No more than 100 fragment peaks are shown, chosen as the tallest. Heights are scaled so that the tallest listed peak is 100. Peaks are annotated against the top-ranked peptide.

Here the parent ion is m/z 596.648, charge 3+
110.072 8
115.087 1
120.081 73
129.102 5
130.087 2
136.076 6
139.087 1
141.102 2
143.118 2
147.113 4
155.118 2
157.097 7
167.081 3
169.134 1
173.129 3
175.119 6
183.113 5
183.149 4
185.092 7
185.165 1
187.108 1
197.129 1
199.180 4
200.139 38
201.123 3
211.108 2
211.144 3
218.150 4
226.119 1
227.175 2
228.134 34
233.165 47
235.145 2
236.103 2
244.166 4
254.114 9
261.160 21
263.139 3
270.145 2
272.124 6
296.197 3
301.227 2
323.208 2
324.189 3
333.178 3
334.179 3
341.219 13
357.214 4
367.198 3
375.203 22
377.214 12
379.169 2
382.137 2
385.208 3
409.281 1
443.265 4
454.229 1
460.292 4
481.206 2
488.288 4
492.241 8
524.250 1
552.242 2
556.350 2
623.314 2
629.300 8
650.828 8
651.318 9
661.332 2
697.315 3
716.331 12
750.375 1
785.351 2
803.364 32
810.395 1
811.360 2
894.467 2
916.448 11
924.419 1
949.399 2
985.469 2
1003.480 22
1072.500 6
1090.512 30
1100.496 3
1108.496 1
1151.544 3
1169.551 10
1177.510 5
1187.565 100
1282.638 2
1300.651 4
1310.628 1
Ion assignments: 175.119 [y1 +R], 377.214 [y3 +TT], 492.241 [y4 +D], 629.300 [y5 +H], 716.331 [y6 +S], 803.364 [y7 +S], 916.448 [y8 +L], 1003.480 [y9 +S], 1090.512 [y10 +S], 1187.565 [y11 +P], 1300.651 [y12 +L], 650.828 [y12++], 261.160 [b2 +FL], 375.203 [b3 +N], 488.288 [b4 +I], 785.351 [y7-H2O], 985.469 [y9-H2O], 1072.500 [y10-H2O], 1169.551 [y11-H2O], 1282.638 [y12-H2O], 233.165 [a2], 460.292 [a4], 894.467 [precursor++], 157.097 [int(PS-CO)], 167.081 [int(PS-H2O)], 173.129 [int(SL-CO)], 183.113 [int(SL-H2O)], 183.149 [int(LP-CO)], 185.092 [int(PS)], 199.180 [int(IL-CO)], 200.139 [int(LN-CO)], 201.123 [int(SL)], 211.144 [int(LP)], 227.175 [int(IL)], 228.134 [int(LN)], 254.114 [int(PSS-H2O)], 272.124 [int(PSS)], 341.219 [int(LNI)], 385.208 [int(LPSS)], 110.072 [imm H], 120.081 [imm F]
Peptide: FLNILPSSLSSHDTTR [99%]
Modified residues: none | Matched intensity: 83% | Cleavages seen: 13 of 15 | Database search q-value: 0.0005

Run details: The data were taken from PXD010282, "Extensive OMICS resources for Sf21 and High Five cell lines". Species in the dataset: Spodoptera frugiperda and Trichoplusia ni. Recorded for this sample: strain: Sf21; material: cells; extract: tryptic peptides, high pH reversed-phase prefractionated; method: MaxQuant Andromeda peak list, HCD FTMS. Proteins were proteolysed with trypsin. These are deconvoluted peaks, so an ion of higher charge, the precursor included, can appear at its 1+ m/z.